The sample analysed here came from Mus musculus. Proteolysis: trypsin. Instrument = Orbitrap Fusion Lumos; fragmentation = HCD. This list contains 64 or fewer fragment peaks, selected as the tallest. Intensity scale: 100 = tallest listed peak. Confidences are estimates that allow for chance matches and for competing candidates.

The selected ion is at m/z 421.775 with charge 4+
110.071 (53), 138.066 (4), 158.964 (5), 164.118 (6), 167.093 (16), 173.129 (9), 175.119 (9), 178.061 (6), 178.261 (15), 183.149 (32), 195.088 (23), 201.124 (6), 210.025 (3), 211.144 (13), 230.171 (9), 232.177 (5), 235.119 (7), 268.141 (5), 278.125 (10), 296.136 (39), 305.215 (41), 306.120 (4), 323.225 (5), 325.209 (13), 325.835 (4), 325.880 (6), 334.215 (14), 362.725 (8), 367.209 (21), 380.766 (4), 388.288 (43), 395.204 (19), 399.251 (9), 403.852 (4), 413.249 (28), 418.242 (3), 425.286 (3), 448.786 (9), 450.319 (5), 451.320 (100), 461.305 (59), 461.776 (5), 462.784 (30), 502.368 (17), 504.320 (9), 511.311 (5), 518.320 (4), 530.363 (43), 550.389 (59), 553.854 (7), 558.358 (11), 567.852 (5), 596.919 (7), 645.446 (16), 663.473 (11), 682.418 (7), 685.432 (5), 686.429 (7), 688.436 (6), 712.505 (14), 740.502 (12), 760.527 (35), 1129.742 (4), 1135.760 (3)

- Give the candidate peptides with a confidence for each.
  VTGHPK(tmtpro)PIVK(tmtpro) (prob. 0.99)

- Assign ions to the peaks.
  110.071 immonium H; 173.129 a2; 201.124 b2; 278.125 TGH-H2O internal; 296.136 TGH internal; 305.215 cleaved tag; 367.209 a4; 380.766 y4 2+; 395.204 b4; 451.320 y1; 462.784 b6 2+; 511.311 b7 2+; 550.389 y2; 567.852 b8 2+; 596.919 y5 2+; 645.446 y6 2+; 663.473 y3; 740.502 PK(tmtpro)PI internal; 760.527 y4

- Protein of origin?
  Titin (Ttn, A2ASS6), residues 32740 to 32749.

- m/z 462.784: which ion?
  m/z 462.784 represents b6 2+, namely the first 6 residues (VTGHPK), charge 2+.

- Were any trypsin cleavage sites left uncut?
  The peptide contains none.